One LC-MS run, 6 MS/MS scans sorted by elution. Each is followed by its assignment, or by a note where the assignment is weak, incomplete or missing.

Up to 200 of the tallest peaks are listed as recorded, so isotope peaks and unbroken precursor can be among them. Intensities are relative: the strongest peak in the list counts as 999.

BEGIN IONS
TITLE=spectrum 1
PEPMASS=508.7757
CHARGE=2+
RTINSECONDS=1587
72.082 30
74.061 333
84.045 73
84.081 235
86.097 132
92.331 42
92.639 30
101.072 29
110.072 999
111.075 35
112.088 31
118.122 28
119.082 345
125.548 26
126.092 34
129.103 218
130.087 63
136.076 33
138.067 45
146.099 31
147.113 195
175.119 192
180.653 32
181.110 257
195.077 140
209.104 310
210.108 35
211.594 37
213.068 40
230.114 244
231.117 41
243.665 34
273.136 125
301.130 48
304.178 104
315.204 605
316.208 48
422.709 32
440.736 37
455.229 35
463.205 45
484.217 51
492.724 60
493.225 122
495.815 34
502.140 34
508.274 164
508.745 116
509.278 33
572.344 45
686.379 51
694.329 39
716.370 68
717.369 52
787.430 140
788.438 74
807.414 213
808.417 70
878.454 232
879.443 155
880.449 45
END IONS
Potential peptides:
1) TQTNASVPAK (confidence 99%)
Monoisotopic mass: 1015.5298 Da
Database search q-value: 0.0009
Organism: Mus musculus
Measured neutral mass: 1015.537 Da
Annotated peaks: 72.08 -> immonium V, 74.06 -> a1+, 84.05 -> immonium Q-NH3, 84.08 -> immonium K-NH3, 101.07 -> immonium Q, 129.10 -> y1-H2O+, 130.09 -> y1-NH3+, 147.11 -> y1+, 230.11 -> b2+, 231.12 -> b2+ iso1, 315.20 -> y3+, 316.21 -> y3+ iso1, 572.34 -> y6+, 686.38 -> y7+, 787.43 -> y8+, 788.44 -> y8+ iso1

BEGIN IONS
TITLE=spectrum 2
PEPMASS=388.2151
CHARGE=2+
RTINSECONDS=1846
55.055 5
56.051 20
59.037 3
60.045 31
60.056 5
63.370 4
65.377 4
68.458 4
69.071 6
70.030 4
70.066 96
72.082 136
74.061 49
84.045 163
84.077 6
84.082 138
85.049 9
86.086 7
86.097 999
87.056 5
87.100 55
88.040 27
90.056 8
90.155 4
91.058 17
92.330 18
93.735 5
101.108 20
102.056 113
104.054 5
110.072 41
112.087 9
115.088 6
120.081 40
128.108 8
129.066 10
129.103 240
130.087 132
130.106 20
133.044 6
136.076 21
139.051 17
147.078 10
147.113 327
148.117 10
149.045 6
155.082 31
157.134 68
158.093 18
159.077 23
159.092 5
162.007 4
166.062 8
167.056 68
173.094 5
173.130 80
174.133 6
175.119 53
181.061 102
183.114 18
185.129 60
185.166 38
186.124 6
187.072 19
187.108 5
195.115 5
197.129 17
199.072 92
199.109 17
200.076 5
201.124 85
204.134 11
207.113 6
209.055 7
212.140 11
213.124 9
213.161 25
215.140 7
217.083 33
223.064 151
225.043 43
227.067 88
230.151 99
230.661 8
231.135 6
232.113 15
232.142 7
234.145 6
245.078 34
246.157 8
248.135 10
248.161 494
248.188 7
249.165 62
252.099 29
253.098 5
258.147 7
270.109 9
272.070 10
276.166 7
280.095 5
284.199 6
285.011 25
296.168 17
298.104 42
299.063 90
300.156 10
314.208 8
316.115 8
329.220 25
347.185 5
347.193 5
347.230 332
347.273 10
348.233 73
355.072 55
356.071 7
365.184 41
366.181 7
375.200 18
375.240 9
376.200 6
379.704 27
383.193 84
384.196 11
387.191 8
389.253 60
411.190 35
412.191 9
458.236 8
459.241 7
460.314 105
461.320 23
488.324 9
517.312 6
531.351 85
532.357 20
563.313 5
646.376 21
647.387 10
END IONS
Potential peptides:
1) EDALVTK (confidence 99%)
Monoisotopic mass: 774.4123 Da
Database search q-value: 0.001
Organism: Mus musculus
Measured neutral mass: 774.416 Da
Annotated peaks: 72.08 -> immonium V, 74.06 -> immonium T, 84.05 -> immonium E-H2O, 84.08 -> immonium K-NH3, 85.05 -> immonium E-H2O iso1, 86.10 -> immonium L/I, 87.10 -> immonium L/I iso1, 88.04 -> immonium D, 101.11 -> immonium K, 102.06 -> a1+, 129.10 -> y1-H2O+, 130.09 -> y1-NH3+, 130.11 -> y1-H2O+ iso1, 147.11 -> y1+, 148.12 -> y1+ iso1, 157.13 -> int. AL-CO, 159.08 -> int. DA-CO, 173.13 -> int. VT-CO, 174.13 -> int. VT-CO iso1, 183.11 -> int. VT-H2O, 185.13 -> int. AL, 185.17 -> int. LV-CO, 187.07 -> int. DA, 201.12 -> int. VT, 213.16 -> int. LV, 217.08 -> a2+, 227.07 -> b2-H2O+, 230.15 -> y2-H2O+, 230.66 -> y4++, 231.14 -> y2-NH3+, 245.08 -> b2+, 248.16 -> y2+, 249.17 -> y2+ iso1, 284.20 -> int. ALV, 298.10 -> b3-H2O+, 300.16 -> int. DAL, 314.21 -> int. LVT, 316.12 -> b3+, 329.22 -> y3-H2O+, 347.23 -> y3+, 348.23 -> y3+ iso1, 379.70 -> precursor-NH3++, 411.19 -> b4-H2O+, 412.19 -> b4-H2O+ iso1, 460.31 -> y4+, 461.32 -> y4+ iso1, 531.35 -> y5+, 532.36 -> y5+ iso1, 646.38 -> y6+

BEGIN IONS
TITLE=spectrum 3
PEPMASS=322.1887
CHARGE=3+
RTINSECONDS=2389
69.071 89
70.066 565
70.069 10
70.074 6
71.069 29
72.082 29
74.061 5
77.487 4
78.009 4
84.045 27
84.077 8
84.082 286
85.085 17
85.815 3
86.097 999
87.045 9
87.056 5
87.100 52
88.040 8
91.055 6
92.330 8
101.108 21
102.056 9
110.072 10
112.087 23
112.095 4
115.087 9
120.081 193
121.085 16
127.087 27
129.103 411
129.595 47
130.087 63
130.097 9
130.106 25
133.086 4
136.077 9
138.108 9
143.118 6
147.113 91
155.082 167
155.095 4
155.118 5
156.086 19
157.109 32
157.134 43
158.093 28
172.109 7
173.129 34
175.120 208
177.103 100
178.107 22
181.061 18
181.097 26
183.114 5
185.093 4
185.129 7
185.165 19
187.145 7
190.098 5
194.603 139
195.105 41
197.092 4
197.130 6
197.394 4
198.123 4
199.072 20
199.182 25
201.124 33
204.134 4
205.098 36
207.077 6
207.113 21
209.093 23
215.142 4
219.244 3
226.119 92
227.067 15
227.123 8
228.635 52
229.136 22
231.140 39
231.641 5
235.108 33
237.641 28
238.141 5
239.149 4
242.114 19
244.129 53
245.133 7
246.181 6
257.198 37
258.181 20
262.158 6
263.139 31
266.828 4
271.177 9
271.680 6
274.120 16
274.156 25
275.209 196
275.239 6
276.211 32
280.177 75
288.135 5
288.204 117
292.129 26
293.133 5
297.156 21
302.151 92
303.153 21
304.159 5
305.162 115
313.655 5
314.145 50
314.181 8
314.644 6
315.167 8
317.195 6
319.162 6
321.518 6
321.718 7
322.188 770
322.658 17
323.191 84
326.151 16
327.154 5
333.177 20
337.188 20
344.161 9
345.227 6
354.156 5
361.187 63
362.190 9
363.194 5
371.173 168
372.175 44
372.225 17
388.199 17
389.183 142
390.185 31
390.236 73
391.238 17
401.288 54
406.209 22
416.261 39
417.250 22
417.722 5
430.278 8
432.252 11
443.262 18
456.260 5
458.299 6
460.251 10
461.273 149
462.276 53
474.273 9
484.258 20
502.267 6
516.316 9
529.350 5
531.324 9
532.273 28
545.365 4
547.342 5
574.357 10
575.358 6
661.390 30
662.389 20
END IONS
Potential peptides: not identified
Measured neutral mass: 963.544 Da

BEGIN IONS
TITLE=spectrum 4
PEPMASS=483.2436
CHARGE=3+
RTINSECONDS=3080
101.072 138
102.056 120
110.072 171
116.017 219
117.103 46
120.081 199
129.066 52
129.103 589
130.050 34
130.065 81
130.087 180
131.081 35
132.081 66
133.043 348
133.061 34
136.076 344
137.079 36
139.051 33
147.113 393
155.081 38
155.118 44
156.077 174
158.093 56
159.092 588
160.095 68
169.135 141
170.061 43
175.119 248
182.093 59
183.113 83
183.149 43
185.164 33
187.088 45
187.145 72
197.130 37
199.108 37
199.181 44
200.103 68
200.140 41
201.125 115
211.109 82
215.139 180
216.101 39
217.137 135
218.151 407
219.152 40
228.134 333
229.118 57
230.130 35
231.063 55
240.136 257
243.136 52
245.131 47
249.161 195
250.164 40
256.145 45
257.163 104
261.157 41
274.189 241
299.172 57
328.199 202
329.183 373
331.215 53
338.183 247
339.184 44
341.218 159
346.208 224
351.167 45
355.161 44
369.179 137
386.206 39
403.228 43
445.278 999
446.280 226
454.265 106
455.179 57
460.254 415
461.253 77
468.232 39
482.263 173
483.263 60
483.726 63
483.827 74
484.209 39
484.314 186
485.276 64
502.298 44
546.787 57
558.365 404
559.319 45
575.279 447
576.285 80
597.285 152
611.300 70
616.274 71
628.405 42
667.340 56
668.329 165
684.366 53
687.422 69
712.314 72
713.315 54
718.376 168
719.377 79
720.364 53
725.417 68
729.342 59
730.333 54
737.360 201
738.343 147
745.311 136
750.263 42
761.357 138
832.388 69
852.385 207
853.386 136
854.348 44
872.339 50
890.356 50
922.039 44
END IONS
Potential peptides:
1) EKEIDDC[Carbamidomethyl]LVQAK (confidence 99%)
Monoisotopic mass: 1446.7024 Da
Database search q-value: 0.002
Organism: Mus musculus
Measured neutral mass: 1446.709 Da
Annotated peaks: 101.07 -> immonium Q, 102.06 -> a1+, 129.10 -> y1-H2O+, 130.09 -> y1-NH3+, 133.04 -> immonium C(cam), 147.11 -> y1+, 200.14 -> y2-H2O+, 201.13 -> y2-NH3+, 218.15 -> y2+, 240.14 -> b2-H2O+, 299.17 -> int. VQA, 328.20 -> y3-H2O+, 329.18 -> y3-NH3+, 341.22 -> int. LVQ, 346.21 -> y3+, 369.18 -> b3-H2O+, 445.28 -> y4+, 446.28 -> y4+ iso1, 558.37 -> y5+, 597.29 -> b5-H2O+, 712.31 -> b6-H2O+, 713.32 -> b6-H2O+ iso1, 730.33 -> b6+, 872.34 -> b7-H2O+, 890.36 -> b7+

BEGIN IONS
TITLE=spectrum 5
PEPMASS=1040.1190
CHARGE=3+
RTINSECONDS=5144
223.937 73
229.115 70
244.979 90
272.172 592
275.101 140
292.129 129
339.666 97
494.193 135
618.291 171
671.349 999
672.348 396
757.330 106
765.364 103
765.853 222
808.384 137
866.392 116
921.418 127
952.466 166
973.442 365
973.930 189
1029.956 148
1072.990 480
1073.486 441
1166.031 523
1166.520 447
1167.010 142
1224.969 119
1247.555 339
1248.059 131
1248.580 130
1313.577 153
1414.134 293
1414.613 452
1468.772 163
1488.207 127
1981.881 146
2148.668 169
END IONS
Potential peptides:
1) YQSDMYWAQSQDGLGDSAYGSHPGPASSR (confidence 90%)
Monoisotopic mass: 3117.3159 Da
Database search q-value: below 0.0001
Organism: Mus musculus
Measured neutral mass: 3117.335 Da
Annotated peaks: 275.10 -> b2-NH3+, 292.13 -> b2+, 494.19 -> b4+, 671.35 -> y7+, 672.35 -> y7+ iso1, 808.38 -> y17++, 921.42 -> y19-NH3++, 952.47 -> y10+, 973.44 -> y20++, 1072.99 -> y22++, 1073.49 -> y22++ iso1, 1166.03 -> y23++, 1247.56 -> y24++, 1248.06 -> y24++ iso1, 1414.13 -> y27++

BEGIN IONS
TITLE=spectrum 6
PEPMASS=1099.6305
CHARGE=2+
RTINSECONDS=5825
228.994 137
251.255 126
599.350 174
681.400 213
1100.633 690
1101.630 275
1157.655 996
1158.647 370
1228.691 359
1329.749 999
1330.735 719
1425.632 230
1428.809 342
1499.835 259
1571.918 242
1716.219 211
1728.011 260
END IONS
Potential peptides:
1) LTGTVGVAAVTAGPGLTNTVTAVK (confidence 60%)
Measured neutral mass: 2197.246 Da
Annotated peaks: 681.40 -> b8-H2O+, 1157.66 -> y12+, 1228.69 -> y13+, 1329.75 -> y14+, 1428.81 -> y15+, 1499.84 -> y16+

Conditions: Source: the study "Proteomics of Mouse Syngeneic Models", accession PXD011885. The material is from Mus musculus. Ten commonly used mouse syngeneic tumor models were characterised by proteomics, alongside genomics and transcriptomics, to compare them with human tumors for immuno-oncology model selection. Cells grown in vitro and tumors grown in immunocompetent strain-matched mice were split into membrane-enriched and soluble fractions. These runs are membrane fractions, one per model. The peptides result from digestion with trypsin. Run on Q Exactive, fragmented with HCD.